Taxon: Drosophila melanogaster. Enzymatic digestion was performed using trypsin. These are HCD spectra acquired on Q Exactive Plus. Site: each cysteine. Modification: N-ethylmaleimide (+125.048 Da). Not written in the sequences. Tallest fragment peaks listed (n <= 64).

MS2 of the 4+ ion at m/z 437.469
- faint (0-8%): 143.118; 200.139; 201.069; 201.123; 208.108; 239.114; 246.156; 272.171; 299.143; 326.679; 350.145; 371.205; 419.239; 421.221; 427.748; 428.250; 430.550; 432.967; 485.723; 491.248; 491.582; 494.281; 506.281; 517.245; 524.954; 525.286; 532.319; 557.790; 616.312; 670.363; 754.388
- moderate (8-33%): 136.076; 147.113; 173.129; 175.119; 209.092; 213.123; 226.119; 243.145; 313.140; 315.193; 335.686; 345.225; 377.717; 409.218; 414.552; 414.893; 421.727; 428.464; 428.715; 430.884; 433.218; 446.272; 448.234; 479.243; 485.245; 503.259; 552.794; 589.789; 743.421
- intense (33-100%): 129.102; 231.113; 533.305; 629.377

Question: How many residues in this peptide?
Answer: Length: 15 residues.

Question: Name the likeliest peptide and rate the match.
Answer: QFETHVYTAHSTVAR [99%]

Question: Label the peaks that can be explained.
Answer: 136.076 (immonium Y); 175.119 (y1); 246.156 (y2); 313.140 (b5-H2O 2+); 326.679 (y6-H2O 2+); 335.686 (y6 2+); 345.225 (y3); 371.205 (y7 2+); 414.552 (y11 3+); 421.727 (y8 2+); 432.967 (parent-H2O 4+); 433.218 (parent-NH3 4+); 446.272 (y4); 448.234 (y12 3+); 491.248 (y13 3+); 491.582 (y13 3+ isotope); 503.259 (y9 2+); 533.305 (y5); 552.794 (y10 2+); 670.363 (y6)

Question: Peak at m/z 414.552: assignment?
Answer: The m/z 414.552 peak is y11 3+, meaning the last 11 residues (HVYTAHSTVAR), charge 3+.

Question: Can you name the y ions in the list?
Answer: y1, y2, y3, y4, y5, y6, y7, y8, y9, y10, y11, y12 and y13.